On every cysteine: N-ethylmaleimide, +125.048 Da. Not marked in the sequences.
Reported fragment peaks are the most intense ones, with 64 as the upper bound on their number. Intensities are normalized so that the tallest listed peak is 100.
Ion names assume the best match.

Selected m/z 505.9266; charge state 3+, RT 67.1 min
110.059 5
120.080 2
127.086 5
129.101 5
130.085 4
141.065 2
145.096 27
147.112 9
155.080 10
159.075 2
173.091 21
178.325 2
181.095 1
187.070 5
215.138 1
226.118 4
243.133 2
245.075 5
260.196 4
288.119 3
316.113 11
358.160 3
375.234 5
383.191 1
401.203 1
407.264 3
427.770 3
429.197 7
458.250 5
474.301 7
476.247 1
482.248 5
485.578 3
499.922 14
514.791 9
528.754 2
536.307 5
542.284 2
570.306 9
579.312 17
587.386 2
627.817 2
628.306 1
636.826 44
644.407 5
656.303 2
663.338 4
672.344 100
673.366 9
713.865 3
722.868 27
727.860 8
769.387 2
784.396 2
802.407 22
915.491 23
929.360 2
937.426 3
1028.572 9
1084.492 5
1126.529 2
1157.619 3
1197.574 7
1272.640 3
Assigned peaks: 147.11 -> y1 +K | 260.20 -> y2 +L | 407.26 -> y3 +F | 536.31 -> y4 +E | 673.37 -> y5 +H | 802.41 -> y6 +E | 915.49 -> y7 +L | 458.25 -> y7++ | 1028.57 -> y8 +L | 514.79 -> y8++ | 1157.62 -> y9 +E | 579.31 -> y9++ | 1272.64 -> y10 +D | 636.83 -> y10++ | 672.34 -> y11++ +A | 722.87 -> y12++ +T | 482.25 -> y12+++ | 173.09 -> b2 +AT | 129.10 -> y1-H2O | 130.09 -> y1-NH3 | 784.40 -> y6-H2O | 570.31 -> y9-H2O++ | 627.82 -> y10-H2O++ | 628.31 -> y10-NH3++ | 663.34 -> y11-H2O++ | 713.87 -> y12-H2O++ | 155.08 -> b2-H2O | 226.12 -> b3-H2O | 145.10 -> a2 | 499.92 -> p-H2O+++ | 159.08 -> internal-AD-CO | 187.07 -> internal-AD | 215.14 -> internal-EL-CO | 243.13 -> internal-EL | 245.08 -> internal-DE | 288.12 -> internal-TAD | 316.11 -> internal-ADE | 358.16 -> internal-DEL | 429.20 -> internal-ADEL | 120.08 -> imm F
Proposed peptide: ATADELLEHEFLK, probability 99%
Elemental formula: C68H106N16O23
Theoretical neutral mass: 1514.7617 Da
Precursor error: -2.4 ppm
Share of listed intensity explained: 85%
Backbone bonds with an ion: 12 of 12
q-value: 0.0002
Precursor neutral mass: 1514.758 Da
Residues the ladder does not order: none

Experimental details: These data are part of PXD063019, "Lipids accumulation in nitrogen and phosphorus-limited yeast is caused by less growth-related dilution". Organisms in this study: Yarrowia lipolytica and Rhodotorula toruloides. Sample conditions: strain: IFO0880; material: cells; method: label-free data-dependent acquisition, Orbitrap Fusion Lumos. Proteins were cut into peptides with trypsin. Which fragmentation method? HCD.